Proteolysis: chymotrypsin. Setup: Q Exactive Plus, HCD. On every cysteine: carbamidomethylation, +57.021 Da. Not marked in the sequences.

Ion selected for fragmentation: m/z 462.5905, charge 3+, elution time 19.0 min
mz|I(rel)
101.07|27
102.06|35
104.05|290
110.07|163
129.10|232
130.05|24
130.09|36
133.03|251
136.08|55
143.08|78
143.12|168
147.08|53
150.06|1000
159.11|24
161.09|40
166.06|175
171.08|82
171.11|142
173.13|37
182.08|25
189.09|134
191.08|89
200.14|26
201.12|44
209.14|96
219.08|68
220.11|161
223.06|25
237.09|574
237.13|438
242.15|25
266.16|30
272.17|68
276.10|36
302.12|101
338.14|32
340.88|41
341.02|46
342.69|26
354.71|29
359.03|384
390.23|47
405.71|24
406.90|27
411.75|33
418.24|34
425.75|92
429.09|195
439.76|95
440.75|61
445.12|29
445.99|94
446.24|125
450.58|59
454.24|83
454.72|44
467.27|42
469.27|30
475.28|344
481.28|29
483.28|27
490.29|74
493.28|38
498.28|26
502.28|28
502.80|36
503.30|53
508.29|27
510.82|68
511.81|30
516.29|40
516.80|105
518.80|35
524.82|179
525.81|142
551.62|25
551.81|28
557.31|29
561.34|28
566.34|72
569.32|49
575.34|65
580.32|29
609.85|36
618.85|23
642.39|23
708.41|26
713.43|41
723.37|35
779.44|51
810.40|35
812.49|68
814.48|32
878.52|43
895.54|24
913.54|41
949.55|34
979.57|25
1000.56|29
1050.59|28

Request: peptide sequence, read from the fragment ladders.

The precursor appears at m/z 462.5905 with charge 3+; its neutral mass is 1384.750 Da.

Series: y; read from: C-terminus; start: water plus a proton (19.018):
y1 150.06: +131.04 = M
y2 237.09: +87.03 = S
y3 338.14: +101.05 = T
Last y ion to MH+: 1047.62 = a stretch that the mass alone does not identify

b series, read from the N-terminus, starting from a proton (1.007):
b2 237.13: +236.12 = maybe H + V; order not shown
b4 493.28: +256.15 = maybe K + Q; order not shown
b5 580.32: +87.04 = S
b6 708.41: +128.09 = K
b7 779.44: +71.03 = A
b8 878.52: +99.08 = V
b9 949.55: +71.03 = A

Joining the ladders at b 949.55 and y 338.14: 99.07 = V

Reading, N- to C-terminus: [gap 236.12][gap 256.15]SKAVAVTSM (unresolved stretches are given as masses).

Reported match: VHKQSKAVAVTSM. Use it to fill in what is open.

236.12 Da is VH, whose residues add up to 236.127.
256.15 Da is KQ, whose residues add up to 256.154.
Peptide mass: 1384.750 Da (calculated).

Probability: 99%
Interpreted peaks: immonium Q = 101.07, immonium M = 104.05, immonium H = 110.07, int(AV-CO) = 143.12, y1 = 150.06, int(TS-CO) = 161.09, int(TS-H2O) = 171.08, int(AV) = 171.11, int(VT-CO) = 173.13, int(TS) = 189.09, int(KA) = 200.14, int(VT) = 201.12, a2 = 209.14, y2-H2O = 219.08, y2 = 237.09, b2 = 237.13, int(AVA) = 242.15, int(HK) = 266.16, y3 = 338.14, b6(2+) = 354.71, b7(2+) = 390.23, b8(2+) = 439.76, b9(2+) = 475.28, b4 = 493.28, b10(2+) = 524.82, b11-H2O(2+) = 566.34, b11(2+) = 575.34, b5 = 580.32, b12-H2O(2+) = 609.85, b12(2+) = 618.85, b6 = 708.41, b7 = 779.44, b8 = 878.52, b9 = 949.55